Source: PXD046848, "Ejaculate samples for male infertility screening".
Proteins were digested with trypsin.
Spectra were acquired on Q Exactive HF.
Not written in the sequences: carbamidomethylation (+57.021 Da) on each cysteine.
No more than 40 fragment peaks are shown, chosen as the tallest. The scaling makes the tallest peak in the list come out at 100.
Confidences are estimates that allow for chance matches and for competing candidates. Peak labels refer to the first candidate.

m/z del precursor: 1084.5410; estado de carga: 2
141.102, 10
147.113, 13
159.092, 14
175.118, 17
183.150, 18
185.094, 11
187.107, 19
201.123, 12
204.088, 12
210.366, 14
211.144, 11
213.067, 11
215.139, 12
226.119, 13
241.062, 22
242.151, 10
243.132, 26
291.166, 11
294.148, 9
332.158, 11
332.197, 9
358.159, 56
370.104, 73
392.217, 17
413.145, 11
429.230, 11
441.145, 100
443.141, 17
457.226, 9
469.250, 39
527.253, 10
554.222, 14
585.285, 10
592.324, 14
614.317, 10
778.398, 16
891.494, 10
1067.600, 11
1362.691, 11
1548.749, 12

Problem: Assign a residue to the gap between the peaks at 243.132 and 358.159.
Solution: The observed gap, 115.027, agrees with the residue mass of aspartate (D), 115.027.

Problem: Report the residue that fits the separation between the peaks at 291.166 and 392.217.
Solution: Observed difference: 101.051. Matching residue: threonine (T). Residue mass: 101.048.

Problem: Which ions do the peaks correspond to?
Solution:
- y1, 147.113
- Imm-W, 159.092
- y2-NH3, 187.107
- a2, 215.139
- b2, 243.132
- y3, 291.166
- b3, 358.159
- y4, 392.217
- a4, 429.230
- b4, 457.226
- y6, 592.324
- y7, 778.398
- y8, 891.494
- y12, 1362.691

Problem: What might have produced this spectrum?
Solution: IEDVYSVEDLNIWSLTSGK (0.99)

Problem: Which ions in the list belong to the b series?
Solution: b2, b3 and b4.

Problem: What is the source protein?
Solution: Probable proton-coupled zinc antiporter SLC30A4 (SLC30A4, O14863), residues 351 to 369.

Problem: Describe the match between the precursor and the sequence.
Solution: -0.5 ppm, based on a calculated m/z of 1084.5415.

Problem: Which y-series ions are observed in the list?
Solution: y1, y3, y4, y6, y7, y8 and y12.